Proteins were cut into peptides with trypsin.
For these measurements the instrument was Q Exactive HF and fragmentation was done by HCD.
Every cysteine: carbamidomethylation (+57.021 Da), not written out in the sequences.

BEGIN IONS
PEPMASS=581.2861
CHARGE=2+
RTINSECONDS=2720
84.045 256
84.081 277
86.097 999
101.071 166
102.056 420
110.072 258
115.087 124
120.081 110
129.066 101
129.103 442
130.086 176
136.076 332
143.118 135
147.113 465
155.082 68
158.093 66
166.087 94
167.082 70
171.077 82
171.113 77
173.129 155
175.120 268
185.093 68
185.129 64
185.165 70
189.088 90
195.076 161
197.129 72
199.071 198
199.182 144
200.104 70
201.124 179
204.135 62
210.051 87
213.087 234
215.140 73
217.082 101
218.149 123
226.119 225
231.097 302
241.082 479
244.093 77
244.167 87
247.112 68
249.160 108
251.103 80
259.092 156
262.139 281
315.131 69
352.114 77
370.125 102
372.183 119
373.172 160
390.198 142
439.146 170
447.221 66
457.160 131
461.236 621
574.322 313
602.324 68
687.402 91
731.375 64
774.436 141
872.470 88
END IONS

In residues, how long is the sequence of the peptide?
10 residues.

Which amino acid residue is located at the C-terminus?
Lysine, written K.

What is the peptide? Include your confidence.
EEESLIAQDK
Match probability: 99%

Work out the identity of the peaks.
| m/z | ion |
|---|---|
| 147.113 | y1 |
| 262.139 | y2 |
| 390.198 | y3 |
| 461.236 | y4 |
| 574.322 | y5 |
| 687.402 | y6 |
| 774.436 | y7 |
| 259.092 | b2 |
| 129.103 | y1-18 |
| 130.086 | y1-17 |
| 372.183 | y3-18 |
| 373.172 | y3-17 |
| 241.082 | b2-18 |
| 370.125 | b3-18 |
| 457.160 | b4-18 |
| 102.056 | a1 |
| 231.097 | a2 |
| 173.129 | int SL-28 |
| 185.129 | int IA |
| 189.088 | int ES-28 |
| 199.071 | int ES-18 |
| 200.104 | int AQ |
| 201.124 | int SL |
| 217.082 | int ES |
| 244.093 | int QD |
| 315.131 | int AQD |
| 84.045 | Imm-E-18 |
| 84.081 | Imm-K-17 |
| 86.097 | Imm-L/I |
| 101.071 | Imm-Q |